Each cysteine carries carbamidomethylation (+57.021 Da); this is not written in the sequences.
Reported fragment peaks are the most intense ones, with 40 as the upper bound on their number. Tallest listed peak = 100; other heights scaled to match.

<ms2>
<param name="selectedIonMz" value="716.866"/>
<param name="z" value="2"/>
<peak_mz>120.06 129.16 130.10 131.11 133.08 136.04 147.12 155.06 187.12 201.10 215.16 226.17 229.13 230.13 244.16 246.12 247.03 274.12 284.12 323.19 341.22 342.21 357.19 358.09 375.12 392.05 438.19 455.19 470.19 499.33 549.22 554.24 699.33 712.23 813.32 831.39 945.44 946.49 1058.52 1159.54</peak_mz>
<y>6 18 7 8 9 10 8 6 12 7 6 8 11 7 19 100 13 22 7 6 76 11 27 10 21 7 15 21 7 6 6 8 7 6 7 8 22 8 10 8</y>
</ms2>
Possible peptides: {"CITINNYVNPPK": "99%"}
PTMs: only the fixed ones
Cleavages seen: 9 of 11
Observed mass: 1431.717 Da
Peak labels:
129.16	y1-H2O
133.08	a1
136.04	immonium Y
147.12	y1
226.17	y2-H2O
244.16	y2
246.12	a2
274.12	b2
323.19	y3-H2O
341.22	y3
357.19	b3-H2O
375.12	b3
438.19	y4-NH3
455.19	y4
470.19	b4-H2O
554.24	y5
813.32	y7-H2O
831.39	y7
945.44	y8
946.49	y8+i
1058.52	y9
1159.54	y10

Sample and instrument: The material is from Plasmodium berghei anka. The sample: strain: ANKA. Low-resolution MS/MS; allow 0.5 m/z on fragment masses.